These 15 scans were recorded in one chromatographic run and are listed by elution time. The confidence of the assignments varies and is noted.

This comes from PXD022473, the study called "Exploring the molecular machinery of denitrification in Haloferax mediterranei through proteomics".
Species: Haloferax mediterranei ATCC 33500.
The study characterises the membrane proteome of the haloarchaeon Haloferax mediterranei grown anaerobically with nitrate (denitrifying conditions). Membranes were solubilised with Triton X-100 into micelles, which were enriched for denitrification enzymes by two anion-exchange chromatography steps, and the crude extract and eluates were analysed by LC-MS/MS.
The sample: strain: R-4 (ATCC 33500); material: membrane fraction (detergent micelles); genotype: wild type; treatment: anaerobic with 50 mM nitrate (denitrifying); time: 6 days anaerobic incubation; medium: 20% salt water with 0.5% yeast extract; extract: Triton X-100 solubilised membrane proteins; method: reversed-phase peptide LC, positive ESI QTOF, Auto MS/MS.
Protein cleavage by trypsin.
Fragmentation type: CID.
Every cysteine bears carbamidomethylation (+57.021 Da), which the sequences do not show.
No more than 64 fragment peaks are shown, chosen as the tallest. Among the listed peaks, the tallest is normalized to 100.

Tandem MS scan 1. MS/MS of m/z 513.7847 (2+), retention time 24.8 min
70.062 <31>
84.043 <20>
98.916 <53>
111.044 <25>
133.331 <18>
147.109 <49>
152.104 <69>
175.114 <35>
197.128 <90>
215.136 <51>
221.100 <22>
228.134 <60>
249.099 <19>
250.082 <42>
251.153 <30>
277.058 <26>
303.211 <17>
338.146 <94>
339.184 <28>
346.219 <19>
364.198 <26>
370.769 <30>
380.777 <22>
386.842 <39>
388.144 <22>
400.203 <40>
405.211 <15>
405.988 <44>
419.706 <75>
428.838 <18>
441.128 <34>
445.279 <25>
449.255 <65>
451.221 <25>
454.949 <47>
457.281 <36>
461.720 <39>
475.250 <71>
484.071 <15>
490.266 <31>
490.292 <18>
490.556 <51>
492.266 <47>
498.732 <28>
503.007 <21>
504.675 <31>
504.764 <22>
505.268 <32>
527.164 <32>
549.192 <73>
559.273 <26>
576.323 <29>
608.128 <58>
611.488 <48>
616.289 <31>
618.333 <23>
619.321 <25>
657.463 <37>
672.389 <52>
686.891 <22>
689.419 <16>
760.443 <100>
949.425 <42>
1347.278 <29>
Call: EHALMVK(carb)R (confidence 90%)
Mods: carbamylation on K7; Formula: C43H75N15O12S; Theoretical neutral mass: 1025.5440 Da; Precursor error: +10.5 ppm; Intensity explained: 21%; Precursor neutral mass: 1025.555 Da
Peaks accounted for: 84.04 [immonium E-H2O], 249.10 [b2-H2O+], 338.15 [b3+], 346.22 [y2+], 445.28 [y3+], 449.26 [y7++], 451.22 [b4+], 504.76 [parent-H2O++], 505.27 [parent-NH3++], 576.32 [y4+], 672.39 [y5-NH3+], 689.42 [y5+], 760.44 [y6+]

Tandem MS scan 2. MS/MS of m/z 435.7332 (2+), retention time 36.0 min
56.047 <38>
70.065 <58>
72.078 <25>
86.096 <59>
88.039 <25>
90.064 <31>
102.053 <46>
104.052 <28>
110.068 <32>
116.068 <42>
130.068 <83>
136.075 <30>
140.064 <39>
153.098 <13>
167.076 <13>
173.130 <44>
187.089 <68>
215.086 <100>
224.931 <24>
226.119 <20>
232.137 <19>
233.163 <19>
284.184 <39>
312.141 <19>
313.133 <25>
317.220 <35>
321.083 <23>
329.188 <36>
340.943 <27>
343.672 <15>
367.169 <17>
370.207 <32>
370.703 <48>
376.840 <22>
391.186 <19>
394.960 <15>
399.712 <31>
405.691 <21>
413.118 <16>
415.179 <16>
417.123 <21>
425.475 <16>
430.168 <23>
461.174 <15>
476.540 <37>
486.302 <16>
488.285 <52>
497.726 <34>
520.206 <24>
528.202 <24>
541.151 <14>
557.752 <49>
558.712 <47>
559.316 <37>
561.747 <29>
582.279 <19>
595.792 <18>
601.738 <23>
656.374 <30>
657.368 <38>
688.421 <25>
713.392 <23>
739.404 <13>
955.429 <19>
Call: (+26)-MGPAEIAR (confidence 80%)
Precursor neutral mass: 869.452 Da
Peaks accounted for: 70.07 [immonium P], 86.10 [immonium L/I], 104.05 [immonium M], 130.07 [a1+], 187.09 [a2+], 215.09 [b2+], 226.12 [GPA internal], 312.14 [b3+], 488.29 [y4+], 559.32 [y5+], 656.37 [y6+], 713.39 [y7+]

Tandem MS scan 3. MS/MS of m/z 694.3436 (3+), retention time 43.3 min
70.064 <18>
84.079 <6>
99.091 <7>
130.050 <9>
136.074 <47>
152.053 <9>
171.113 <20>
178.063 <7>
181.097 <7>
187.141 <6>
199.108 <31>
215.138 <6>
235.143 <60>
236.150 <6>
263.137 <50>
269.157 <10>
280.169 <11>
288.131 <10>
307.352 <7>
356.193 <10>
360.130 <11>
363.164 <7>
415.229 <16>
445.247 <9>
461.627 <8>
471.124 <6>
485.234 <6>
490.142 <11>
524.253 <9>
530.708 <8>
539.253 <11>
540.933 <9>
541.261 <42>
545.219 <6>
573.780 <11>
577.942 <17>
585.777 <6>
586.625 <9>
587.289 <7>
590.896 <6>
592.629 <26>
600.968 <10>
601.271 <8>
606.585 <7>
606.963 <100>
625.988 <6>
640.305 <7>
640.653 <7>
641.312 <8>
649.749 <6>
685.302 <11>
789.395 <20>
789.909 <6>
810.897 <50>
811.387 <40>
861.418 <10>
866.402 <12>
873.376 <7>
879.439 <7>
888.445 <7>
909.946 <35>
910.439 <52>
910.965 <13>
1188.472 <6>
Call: YVPTPKSPHCVEVEPNGK(carb) (confidence 20%); alternatively YVPTPK(carb)SPHCVEVEPNGK (confidence 20%)
Same sequence; the site is what is uncertain.
Precursor neutral mass: 2080.009 Da
Peaks accounted for, assuming the first: 70.06 [immonium P], 136.07 [immonium Y], 181.10 [y3++], 235.14 [a2+], 263.14 [b2+], 587.29 [y5+], 606.96 [y16+++], 810.90 [y14++], 861.42 [y15++], 909.95 [y16++]

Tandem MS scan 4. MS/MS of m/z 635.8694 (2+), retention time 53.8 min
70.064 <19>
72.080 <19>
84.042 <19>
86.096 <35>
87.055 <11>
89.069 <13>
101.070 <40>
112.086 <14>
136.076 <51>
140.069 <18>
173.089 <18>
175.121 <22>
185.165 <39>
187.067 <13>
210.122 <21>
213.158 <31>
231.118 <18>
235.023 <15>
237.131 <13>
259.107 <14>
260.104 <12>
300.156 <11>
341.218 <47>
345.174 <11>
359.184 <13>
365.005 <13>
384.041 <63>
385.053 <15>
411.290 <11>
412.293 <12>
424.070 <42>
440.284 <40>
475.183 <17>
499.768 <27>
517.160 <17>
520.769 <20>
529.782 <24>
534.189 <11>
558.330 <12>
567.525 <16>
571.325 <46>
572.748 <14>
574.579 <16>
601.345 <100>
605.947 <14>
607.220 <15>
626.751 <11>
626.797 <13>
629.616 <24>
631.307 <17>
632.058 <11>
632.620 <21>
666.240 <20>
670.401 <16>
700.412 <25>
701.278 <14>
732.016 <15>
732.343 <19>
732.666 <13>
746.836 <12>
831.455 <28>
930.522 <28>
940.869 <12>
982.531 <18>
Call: LVQVMVPTGK(carb)R (confidence 90%)
Mods: carbamylation on K10; Formula: C55H99N17O15S; Theoretical neutral mass: 1269.7227 Da; Precursor error: +1.2 ppm; Intensity explained: 42%; Precursor neutral mass: 1269.724 Da
Peaks accounted for: 70.06 [immonium P], 72.08 [immonium V], 86.10 [immonium L/I], 101.07 [immonium Q], 112.09 [immonium R-NH3], 175.12 [y1+], 185.17 [a2+], 213.16 [b2+], 341.22 [b3+], 412.29 [a4+], 440.28 [b4+], 529.78 [y9++], 571.33 [b5+], 601.35 [y5+], 670.40 [b6+], 700.41 [y6+], 831.46 [y7+], 930.52 [y8+]

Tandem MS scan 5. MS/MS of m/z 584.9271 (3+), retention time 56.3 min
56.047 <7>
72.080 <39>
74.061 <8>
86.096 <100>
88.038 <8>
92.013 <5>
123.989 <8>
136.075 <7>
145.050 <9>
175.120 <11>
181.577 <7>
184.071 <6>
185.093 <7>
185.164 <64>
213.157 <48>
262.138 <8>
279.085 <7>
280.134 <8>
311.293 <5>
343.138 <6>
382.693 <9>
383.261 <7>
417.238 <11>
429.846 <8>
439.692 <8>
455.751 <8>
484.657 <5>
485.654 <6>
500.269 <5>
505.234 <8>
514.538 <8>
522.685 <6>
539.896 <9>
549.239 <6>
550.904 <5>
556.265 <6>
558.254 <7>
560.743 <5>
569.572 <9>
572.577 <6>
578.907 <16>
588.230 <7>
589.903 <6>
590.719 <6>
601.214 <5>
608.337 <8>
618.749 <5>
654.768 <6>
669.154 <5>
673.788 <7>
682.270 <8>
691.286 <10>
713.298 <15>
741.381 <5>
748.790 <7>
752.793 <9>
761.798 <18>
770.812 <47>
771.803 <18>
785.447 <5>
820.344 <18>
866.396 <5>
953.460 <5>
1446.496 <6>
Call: LVDGDDEADGPTLLER and a calcium ion in place of two protons (+37.947 Da), position not fixed by the fragments (confidence 40%)
Precursor neutral mass: 1751.759 Da
Peaks accounted for: 72.08 [immonium V], 74.06 [immonium T], 86.10 [immonium L/I], 175.12 [y1+], 185.16 [a2+], 213.16 [b2+], 417.24 [y3+], 505.23 [y9++], 560.74 [y10-H2O++], 618.75 [y11-NH3++], 713.30 [y13++], 761.80 [y14-H2O++], 770.81 [y14++], 785.45 [y7+], 820.34 [y15++]

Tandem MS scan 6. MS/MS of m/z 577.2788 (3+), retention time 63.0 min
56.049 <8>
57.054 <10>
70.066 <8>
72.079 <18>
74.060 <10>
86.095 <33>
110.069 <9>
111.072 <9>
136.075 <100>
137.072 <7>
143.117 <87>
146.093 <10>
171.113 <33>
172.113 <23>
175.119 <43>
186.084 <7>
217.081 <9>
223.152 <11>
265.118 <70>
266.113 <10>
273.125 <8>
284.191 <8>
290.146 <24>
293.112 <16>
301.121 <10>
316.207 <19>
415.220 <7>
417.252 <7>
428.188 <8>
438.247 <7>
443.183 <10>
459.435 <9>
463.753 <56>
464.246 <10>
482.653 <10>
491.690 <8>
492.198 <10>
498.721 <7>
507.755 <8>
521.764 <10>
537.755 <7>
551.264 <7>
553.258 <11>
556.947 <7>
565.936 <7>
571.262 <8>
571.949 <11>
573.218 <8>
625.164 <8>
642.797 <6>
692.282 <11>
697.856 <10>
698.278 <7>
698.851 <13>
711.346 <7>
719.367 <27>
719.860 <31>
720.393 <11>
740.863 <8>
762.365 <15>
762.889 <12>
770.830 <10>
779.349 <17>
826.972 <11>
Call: unidentified
Precursor neutral mass: 1728.815 Da

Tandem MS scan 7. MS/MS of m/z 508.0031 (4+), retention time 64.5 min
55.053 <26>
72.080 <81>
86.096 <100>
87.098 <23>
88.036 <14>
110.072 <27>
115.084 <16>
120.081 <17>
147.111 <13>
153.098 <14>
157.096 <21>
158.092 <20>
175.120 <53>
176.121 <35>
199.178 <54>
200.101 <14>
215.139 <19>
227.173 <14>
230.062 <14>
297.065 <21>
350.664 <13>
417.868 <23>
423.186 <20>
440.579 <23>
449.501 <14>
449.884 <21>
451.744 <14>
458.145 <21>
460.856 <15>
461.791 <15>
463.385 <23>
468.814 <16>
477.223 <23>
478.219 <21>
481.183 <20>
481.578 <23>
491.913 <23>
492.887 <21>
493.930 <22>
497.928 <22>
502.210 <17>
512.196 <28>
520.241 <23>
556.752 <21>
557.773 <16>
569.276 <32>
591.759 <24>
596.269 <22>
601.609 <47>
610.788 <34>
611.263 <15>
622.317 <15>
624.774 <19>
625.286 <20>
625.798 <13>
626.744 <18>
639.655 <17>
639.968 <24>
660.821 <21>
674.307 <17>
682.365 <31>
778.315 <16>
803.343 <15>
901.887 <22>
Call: no peptide assigned
Precursor neutral mass: 2027.983 Da

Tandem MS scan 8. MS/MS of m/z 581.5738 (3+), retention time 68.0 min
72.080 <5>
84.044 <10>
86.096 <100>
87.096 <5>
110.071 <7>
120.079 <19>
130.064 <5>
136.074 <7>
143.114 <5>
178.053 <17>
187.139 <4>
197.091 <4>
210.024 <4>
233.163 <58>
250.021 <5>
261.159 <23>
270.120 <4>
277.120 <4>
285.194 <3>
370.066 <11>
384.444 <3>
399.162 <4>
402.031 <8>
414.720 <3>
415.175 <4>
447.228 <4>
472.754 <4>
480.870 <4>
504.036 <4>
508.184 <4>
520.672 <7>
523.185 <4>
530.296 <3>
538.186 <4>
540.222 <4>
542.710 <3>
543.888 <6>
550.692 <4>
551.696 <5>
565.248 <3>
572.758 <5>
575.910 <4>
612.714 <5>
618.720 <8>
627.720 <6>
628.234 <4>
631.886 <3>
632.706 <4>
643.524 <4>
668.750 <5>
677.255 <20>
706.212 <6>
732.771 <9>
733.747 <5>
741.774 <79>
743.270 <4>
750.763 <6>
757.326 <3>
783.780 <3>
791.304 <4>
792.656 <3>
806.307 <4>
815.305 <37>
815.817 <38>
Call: no peptide assigned
Precursor neutral mass: 1741.700 Da

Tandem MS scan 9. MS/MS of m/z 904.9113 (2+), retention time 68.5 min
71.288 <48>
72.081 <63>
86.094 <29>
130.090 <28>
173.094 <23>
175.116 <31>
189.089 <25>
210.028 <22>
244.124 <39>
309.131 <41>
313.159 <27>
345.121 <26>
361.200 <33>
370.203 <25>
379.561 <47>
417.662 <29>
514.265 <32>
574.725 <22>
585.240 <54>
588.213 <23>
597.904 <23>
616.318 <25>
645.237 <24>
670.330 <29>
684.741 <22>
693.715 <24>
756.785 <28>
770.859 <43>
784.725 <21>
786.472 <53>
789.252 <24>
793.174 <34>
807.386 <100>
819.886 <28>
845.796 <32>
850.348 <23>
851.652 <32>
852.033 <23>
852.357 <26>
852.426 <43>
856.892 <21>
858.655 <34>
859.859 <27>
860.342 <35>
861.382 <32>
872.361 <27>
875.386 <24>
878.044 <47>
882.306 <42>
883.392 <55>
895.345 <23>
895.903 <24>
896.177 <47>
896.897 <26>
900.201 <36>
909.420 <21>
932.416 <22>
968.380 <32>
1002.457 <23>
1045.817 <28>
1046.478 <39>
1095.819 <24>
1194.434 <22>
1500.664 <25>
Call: no reliable match
Precursor neutral mass: 1807.808 Da

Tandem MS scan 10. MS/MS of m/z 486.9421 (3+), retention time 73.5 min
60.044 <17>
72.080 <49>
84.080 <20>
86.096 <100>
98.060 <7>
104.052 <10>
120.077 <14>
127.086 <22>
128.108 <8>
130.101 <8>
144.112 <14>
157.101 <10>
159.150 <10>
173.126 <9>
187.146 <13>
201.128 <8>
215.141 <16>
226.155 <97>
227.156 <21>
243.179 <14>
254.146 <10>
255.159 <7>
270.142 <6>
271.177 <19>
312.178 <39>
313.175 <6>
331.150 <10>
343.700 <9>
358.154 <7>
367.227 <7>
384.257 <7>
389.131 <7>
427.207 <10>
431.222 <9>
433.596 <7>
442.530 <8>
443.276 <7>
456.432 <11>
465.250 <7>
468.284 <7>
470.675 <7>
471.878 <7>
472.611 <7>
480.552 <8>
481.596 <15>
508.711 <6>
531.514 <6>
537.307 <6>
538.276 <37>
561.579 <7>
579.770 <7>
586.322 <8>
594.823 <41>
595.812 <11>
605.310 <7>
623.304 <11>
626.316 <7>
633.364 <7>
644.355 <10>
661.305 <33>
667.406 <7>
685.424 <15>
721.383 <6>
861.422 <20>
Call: K(carb)VLTLSLSFDHR (confidence 75%); alternatively (carb)-KVLTLSLSFDHR (confidence 15%)
Same sequence; the site is what is uncertain.
Precursor neutral mass: 1457.804 Da
Peaks accounted for, assuming the first: 60.04 [immonium S], 72.08 [immonium V], 86.10 [immonium L/I], 127.09 [b2-H2O++], 144.11 [a1+], 243.18 [a2+], 254.15 [b2-NH3+], 271.18 [b2+], 312.18 [y2+], 331.15 [y5++], 367.23 [b3-NH3+], 384.26 [b3+], 427.21 [y3+], 431.22 [y7++], 443.28 [b8++], 468.28 [b4-NH3+], 538.28 [y9++], 594.82 [y10++], 644.36 [y11++], 661.31 [y5+], 667.41 [b6-H2O+], 685.42 [b6+], 861.42 [y7+]

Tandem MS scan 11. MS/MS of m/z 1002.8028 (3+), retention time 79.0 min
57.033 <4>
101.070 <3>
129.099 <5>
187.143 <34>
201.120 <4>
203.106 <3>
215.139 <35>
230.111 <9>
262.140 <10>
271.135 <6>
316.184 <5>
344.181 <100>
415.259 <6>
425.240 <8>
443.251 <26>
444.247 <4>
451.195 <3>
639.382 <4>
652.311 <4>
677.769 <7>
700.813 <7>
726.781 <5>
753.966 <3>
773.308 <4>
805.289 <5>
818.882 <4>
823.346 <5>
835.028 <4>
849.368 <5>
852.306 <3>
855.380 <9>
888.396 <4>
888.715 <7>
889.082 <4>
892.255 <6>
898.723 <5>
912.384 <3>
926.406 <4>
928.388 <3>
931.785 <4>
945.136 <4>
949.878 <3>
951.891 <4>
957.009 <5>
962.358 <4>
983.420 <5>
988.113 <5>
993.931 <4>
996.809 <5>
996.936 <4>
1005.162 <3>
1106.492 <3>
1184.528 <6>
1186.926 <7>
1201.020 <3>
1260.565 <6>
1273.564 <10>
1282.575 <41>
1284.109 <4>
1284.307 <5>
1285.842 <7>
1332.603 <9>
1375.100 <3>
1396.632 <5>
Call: TIEVPVGTTVTFDNTSSIGHSVTAYEDK + a calcium ion in place of two protons (+37.947 Da) (site open) (confidence 40%)
Precursor neutral mass: 3005.387 Da
Peaks accounted for: 187.14 [a2+], 215.14 [b2+], 262.14 [y2+], 316.18 [a3+], 344.18 [b3+], 425.24 [b4-H2O+], 443.25 [b4+], 996.81 [parent-H2O+++], 1184.53 [y22++], 1273.56 [y24-H2O++], 1282.58 [y24++], 1396.63 [y26++]

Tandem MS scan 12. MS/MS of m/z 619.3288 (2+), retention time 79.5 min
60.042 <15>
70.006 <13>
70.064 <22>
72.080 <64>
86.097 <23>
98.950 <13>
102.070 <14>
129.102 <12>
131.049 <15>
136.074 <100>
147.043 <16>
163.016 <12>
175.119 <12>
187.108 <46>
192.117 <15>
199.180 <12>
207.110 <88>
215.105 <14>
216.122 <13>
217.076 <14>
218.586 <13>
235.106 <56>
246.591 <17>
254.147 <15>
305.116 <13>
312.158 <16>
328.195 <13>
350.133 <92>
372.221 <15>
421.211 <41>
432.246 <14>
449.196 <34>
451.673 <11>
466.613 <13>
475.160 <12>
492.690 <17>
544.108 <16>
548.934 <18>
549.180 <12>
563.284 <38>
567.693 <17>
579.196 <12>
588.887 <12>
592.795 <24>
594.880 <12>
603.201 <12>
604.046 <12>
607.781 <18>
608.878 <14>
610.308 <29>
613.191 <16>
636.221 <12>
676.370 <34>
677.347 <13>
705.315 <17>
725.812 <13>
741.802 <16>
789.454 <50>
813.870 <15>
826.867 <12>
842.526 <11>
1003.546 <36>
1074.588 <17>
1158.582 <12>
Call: YADVILAS(fo)MVK (confidence 80%)
Precursor neutral mass: 1236.643 Da
Peaks accounted for: 72.08 [immonium V], 86.10 [immonium L/I], 129.10 [y1-H2O+], 136.07 [immonium Y], 207.11 [a2+], 235.11 [b2+], 350.13 [b3+], 449.20 [b4+], 563.28 [y5+], 676.37 [y6+], 789.45 [y7+], 1003.55 [y9+], 1074.59 [y10+]

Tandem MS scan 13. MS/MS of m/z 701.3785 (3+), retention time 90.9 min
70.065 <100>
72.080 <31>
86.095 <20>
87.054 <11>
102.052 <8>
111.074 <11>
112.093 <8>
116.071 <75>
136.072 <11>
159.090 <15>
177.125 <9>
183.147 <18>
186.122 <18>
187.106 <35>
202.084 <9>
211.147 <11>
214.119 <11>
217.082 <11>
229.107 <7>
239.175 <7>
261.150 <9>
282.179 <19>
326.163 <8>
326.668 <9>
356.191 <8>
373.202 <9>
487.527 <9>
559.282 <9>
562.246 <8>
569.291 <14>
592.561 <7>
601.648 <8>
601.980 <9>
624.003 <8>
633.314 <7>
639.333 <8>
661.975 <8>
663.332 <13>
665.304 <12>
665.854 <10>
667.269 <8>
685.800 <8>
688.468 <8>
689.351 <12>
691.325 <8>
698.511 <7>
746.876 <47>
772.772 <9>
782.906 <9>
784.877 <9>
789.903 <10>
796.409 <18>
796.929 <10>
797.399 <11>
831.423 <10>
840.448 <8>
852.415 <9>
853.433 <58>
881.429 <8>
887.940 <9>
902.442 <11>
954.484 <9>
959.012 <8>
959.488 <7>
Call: IVHETEHSLAFLDVNPLAP (confidence 75%)
Precursor neutral mass: 2101.114 Da
Peaks accounted for: 70.07 [immonium P], 72.08 [immonium V], 86.10 [immonium L/I], 116.07 [y1+], 186.12 [VN-CO internal], 187.11 [y2+], 214.12 [VN internal], 282.18 [y3-H2O+], 559.28 [b10++], 689.35 [b12++], 746.88 [b13++], 796.41 [b14++], 853.43 [b15++]

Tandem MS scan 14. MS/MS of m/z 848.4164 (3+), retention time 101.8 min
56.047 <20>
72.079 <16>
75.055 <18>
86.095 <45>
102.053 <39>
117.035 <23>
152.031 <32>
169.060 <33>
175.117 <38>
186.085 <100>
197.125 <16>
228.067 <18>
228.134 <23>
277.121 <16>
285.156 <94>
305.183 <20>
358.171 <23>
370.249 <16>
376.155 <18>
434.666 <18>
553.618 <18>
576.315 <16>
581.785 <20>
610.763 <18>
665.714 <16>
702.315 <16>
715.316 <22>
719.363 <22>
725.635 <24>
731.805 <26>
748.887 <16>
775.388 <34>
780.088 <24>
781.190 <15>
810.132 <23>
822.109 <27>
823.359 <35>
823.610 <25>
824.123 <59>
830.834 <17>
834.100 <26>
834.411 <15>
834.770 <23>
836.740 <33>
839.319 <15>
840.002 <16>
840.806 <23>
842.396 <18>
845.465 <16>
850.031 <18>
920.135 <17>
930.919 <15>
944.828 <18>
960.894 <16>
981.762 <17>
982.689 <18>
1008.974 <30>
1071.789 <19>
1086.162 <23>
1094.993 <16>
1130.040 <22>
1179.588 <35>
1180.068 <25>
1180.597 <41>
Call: none found
Precursor neutral mass: 2542.227 Da

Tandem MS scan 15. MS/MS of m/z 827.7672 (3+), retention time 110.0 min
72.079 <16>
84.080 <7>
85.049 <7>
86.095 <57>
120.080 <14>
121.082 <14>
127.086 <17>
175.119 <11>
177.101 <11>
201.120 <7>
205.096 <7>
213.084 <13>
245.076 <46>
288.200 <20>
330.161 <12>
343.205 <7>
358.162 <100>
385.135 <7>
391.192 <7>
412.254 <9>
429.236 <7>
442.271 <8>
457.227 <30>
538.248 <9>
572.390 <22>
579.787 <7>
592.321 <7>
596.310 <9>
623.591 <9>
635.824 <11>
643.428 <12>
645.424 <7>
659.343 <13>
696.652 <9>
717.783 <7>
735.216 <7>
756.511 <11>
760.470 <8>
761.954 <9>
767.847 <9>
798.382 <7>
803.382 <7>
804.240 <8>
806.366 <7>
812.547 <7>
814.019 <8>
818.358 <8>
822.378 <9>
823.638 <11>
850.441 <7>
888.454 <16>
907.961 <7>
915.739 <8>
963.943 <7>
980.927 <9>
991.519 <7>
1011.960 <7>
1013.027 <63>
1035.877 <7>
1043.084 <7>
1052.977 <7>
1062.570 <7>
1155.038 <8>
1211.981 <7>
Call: DEIVPIDPDSIADDTELALK(carb)IR (confidence 30%)
Precursor neutral mass: 2480.280 Da
Peaks accounted for: 72.08 [immonium V], 86.10 [immonium L/I], 175.12 [y1+], 245.08 [b2+], 288.20 [y2+], 330.16 [a3+], 358.16 [b3+], 429.24 [a4+], 442.27 [y3-NH3+], 457.23 [b4+], 538.25 [PIDPD internal], 572.39 [y4+], 635.82 [y11-NH3++], 643.43 [y5+], 756.51 [y6+], 850.44 [y15++], 907.96 [y16++], 1013.03 [y18++], 1062.57 [y19++]